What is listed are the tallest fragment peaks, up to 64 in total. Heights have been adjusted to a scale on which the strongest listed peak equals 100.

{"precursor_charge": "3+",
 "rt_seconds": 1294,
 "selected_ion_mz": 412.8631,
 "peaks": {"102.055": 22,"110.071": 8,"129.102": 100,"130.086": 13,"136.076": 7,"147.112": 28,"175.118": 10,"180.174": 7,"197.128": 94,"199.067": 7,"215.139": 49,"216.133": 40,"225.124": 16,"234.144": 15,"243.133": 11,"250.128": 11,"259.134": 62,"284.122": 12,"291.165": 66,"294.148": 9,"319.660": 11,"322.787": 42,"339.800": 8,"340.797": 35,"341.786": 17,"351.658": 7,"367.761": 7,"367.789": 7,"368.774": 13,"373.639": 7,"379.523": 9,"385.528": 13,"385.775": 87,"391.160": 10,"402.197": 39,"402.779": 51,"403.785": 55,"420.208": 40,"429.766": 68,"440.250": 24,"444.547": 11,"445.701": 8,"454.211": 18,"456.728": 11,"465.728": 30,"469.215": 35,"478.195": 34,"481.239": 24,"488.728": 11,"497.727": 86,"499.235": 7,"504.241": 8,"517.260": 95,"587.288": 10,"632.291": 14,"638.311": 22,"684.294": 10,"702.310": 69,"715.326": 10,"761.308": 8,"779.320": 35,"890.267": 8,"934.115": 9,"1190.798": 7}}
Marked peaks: 129.102 y1-H2O, 517.260 y5, 497.727 y9^2, 702.310 b6-H2O, 291.165 y3, 259.134 y5^2, 215.139 a2, 420.208 y4, 216.133 y2-H2O, 402.197 y4-H2O, 779.320 y7, 478.195 internal SKM(ox)D, 465.728 y9-CH4SO^2, 147.112 y1, 440.250 b4-H2O, 102.055 a1, 454.211 y8^2, 225.124 b2-H2O, 234.144 y2, 632.291 y6, 130.086 y1-NH3, 284.122 internal PEG, 243.133 b2, 250.128 y5-H2O^2, 715.326 y7-CH4SO, 391.160 internal KM(ox)D, 587.288 b5-H2O, 294.148 b5-H2O^2, 445.701 y8-NH3^2, 761.308 y7-H2O, 351.658 b6-H2O^2
First choice: ELSKM(ox)DPEGSK
Certainty: 0.99
Runners-up: -
Mods: oxidation on M5; Elemental formula: C50H85N13O21S; Theoretical neutral mass: 1235.5704 Da; Error: -2.3 ppm; Backbone bonds with an ion: 9 of 10; From protein: Glyoxalase domain-containing protein 4 (GLOD4, Q9HC38); Residues: 278-288

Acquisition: Organism(s): Homo sapiens. Enzyme used for proteolysis: trypsin. These are HCD spectra.